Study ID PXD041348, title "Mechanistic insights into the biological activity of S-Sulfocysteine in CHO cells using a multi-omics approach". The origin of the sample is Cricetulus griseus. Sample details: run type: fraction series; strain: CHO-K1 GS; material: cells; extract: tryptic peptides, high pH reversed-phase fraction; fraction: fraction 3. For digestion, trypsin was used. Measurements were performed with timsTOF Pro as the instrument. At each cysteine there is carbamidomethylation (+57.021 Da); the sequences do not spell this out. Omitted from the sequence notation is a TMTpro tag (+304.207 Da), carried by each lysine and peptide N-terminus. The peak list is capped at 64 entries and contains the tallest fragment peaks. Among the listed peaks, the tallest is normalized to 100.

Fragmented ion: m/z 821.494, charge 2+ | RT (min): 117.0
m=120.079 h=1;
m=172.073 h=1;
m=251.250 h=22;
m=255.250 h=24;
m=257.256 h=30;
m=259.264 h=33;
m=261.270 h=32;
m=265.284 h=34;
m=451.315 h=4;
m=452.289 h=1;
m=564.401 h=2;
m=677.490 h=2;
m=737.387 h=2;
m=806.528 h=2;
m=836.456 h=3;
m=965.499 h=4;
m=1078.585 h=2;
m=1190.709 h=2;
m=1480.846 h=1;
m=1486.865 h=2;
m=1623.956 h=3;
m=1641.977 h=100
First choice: FGGGNVELLK
Chance of being right: 90%
Close rivals: none found
Mods: only the fixed ones
Chemical formula: C63[13C]14H126N14[15N]4O20
Theoretical neutral mass: 1640.9747 Da
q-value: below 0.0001
Protein: Trifunctional enzyme subunit alpha, mitochondrial (Hadha, G3GXQ3)
Taxon: Cricetulus griseus
Residues the ladder does not order: G2-N5
Marked peaks: 120.079 = imm(F); 451.315 = y1; 452.289 = b1; 564.401 = y2; 677.490 = y3; 737.387 = b5; 806.528 = y4; 836.456 = b6; 965.499 = b7; 1078.585 = b8; 1190.709 = y9; 1641.977 = prec